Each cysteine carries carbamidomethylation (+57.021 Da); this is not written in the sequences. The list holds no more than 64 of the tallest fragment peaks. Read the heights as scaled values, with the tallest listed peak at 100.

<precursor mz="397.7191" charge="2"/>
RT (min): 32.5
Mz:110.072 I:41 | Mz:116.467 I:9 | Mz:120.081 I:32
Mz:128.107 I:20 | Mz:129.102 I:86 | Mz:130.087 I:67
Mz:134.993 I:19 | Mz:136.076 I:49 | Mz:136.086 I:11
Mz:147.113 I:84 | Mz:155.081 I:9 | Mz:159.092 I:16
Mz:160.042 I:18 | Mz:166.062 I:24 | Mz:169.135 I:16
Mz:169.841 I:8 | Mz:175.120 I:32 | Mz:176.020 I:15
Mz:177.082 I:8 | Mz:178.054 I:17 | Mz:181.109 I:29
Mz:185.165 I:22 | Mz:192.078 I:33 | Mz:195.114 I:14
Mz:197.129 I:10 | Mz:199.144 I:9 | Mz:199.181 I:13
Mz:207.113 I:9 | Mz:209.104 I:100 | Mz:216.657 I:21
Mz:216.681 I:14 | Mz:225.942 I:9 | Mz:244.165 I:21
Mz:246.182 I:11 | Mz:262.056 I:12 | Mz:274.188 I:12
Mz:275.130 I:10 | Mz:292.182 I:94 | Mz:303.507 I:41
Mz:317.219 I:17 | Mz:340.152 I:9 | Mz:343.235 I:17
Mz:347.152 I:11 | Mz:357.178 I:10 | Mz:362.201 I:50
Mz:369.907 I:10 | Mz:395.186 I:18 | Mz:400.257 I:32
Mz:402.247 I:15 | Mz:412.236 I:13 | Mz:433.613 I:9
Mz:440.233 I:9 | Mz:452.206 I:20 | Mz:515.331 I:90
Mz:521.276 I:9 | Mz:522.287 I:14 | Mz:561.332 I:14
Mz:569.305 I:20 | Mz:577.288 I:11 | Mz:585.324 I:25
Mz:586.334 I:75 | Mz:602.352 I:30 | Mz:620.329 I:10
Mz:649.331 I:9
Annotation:
147.113	y(1)
246.182	y(2)
343.235	y(3)
400.257	y(4)
586.334	y(5)
362.201	y(6)++
209.104	b(2)
395.186	b(3)
452.206	b(4)
275.130	b(5)++
129.102	y(1)-H2O
130.087	y(1)-NH3
569.305	y(5)-NH3
181.109	a(2)
440.233	int(WGPV)
110.072	H immonium
159.092	W immonium
First choice: AHWGPVK - very high, 99%
Source protein: Phage tail sheath family protein (KB449_26455, A0ABT6TP64); Location: 43-49; Neutral mass: 793.424 Da

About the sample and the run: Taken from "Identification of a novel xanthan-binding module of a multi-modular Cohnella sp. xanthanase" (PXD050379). Organism(s): Cohnella sp. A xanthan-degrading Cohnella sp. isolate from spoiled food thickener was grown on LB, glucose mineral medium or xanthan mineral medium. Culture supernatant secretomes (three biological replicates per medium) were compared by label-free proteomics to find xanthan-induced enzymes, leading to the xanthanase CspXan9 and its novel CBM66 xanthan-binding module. Conditions of this sample: strain: 56 VKM B-36720; genome: JAZDQE000000000; material: culture supernatant (secretome); extract: in-gel tryptic digest. Protease used: trypsin. Setup: Q Exactive HF, HCD.